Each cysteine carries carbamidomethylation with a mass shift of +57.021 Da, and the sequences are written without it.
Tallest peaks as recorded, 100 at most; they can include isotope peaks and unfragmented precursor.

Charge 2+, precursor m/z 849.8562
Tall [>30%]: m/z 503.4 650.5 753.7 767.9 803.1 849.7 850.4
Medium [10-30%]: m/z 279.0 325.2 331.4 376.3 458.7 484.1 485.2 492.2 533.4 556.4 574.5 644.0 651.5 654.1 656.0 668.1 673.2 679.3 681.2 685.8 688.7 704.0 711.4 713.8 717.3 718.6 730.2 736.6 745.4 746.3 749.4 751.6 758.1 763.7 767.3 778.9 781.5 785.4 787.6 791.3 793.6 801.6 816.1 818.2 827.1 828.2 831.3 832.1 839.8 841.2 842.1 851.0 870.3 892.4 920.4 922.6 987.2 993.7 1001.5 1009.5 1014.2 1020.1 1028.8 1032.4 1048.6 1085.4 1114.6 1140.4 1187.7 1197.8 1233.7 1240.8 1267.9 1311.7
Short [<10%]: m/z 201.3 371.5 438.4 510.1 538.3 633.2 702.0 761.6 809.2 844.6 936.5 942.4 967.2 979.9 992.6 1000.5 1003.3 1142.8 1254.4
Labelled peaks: y4 = 503.4, y5 +F = 650.5, y6 +I = 763.7, y8 +DD = 993.7, y9 +M[Oxidation] = 1140.4, y12 +GGG = 1311.7, y16^2 = 785.4, b4 = 331.4, b11 = 936.5, precursor-18^2 = 841.2, y5 iso1 = 651.5
Possible identities:
1. EGSGGGGGM[Oxidation]DDIFSHIF, very strong, 99%
Mods: oxidation on M9
Backbone bonds with an ion: 8 of 16
Species: Homo sapiens
Measured neutral mass: 1697.698 Da
Peptide ends: one end was not made by the enzyme

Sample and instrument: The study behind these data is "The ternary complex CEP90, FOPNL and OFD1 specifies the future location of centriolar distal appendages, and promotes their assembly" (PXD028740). Species sampled: Homo sapiens. The sample: strain: HEK293 Flp-In T-REx; material: centrosome-nucleus complexes; extract: streptavidin pull-down (BioID). Protein digestion was performed with trypsin. Fragmentation was carried out by CID, with Orbitrap Fusion as the instrument. The fragment scans are low resolution (about ±0.5 m/z).